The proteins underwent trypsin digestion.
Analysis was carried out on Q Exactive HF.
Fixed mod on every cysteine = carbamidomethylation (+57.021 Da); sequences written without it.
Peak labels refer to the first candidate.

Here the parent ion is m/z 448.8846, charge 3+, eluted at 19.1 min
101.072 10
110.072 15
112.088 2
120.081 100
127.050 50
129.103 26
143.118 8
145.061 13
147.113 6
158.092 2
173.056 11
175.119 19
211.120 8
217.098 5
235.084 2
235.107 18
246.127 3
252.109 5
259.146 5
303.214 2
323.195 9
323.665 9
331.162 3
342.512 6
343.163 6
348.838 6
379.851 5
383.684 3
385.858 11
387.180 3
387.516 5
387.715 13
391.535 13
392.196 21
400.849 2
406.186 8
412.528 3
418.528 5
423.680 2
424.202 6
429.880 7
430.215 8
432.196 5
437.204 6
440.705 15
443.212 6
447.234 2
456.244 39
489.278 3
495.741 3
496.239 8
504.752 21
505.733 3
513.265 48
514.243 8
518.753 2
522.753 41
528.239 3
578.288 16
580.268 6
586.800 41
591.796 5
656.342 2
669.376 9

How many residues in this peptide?
Peptide length = 11 residues.

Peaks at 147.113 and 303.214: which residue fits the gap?
It works out to 156.101, which fits arginine (R) (residue mass 156.101).

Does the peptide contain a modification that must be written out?
No, nothing to report.

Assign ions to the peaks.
{"147.11": "y(1)", "303.21": "y(2)", "489.28": "y(4)", "323.20": "y(5)^2", "387.72": "y(6)^2", "456.24": "y(7)^2", "513.27": "y(8)^2", "342.51": "y(8)^3", "586.80": "y(9)^2", "391.54": "y(9)^3", "429.88": "y(10)^3", "173.06": "b(2)", "129.10": "y(1)-H2O", "504.75": "y(8)-NH3^2", "578.29": "y(9)-NH3^2", "145.06": "a(2)", "443.21": "precursor-NH3^3", "252.11": "NH internal", "110.07": "immonium H", "112.09": "immonium R-NH3", "120.08": "immonium F", "430.22": "y(10)^3+i"}

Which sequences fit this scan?
GDFNHERGERK (0.99)